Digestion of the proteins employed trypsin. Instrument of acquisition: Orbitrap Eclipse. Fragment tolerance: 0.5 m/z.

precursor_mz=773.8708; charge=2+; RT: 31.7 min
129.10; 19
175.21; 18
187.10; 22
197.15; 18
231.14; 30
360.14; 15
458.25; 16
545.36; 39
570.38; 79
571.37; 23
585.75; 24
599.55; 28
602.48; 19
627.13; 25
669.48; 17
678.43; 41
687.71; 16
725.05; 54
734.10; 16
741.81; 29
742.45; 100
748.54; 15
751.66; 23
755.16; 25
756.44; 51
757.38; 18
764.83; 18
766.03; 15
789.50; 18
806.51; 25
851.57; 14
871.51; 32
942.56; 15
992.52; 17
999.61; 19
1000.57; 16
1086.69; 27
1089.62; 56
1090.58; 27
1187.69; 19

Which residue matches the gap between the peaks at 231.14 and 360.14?
The gap equals 129.00 and corresponds to glutamate (E), which has a residue mass of 129.04.

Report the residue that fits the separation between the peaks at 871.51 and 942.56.
The two peaks differ by 71.05; this matches alanine (A), residue mass 71.04.

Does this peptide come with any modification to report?
No, none.

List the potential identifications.
TEETSGADSVPGGALR (prob. 99%)

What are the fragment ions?
mz,ion
570.38,y6
756.44,y8
871.51,y9
231.14,b2
1086.69,y12
571.37,y6 iso1
1187.69,y13
999.61,y11
175.21,y1
757.38,y8 iso1
764.83,prec-H2O++
669.48,y7
942.56,y10
360.14,b3

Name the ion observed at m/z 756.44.
The signal at m/z 756.44 corresponds to y8, namely the last 8 residues (SVPGGALR), charge 1+.

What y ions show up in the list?
y1, y6, y7, y8, y9, y10, y11, y12 and y13.

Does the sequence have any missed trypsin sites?
It has none.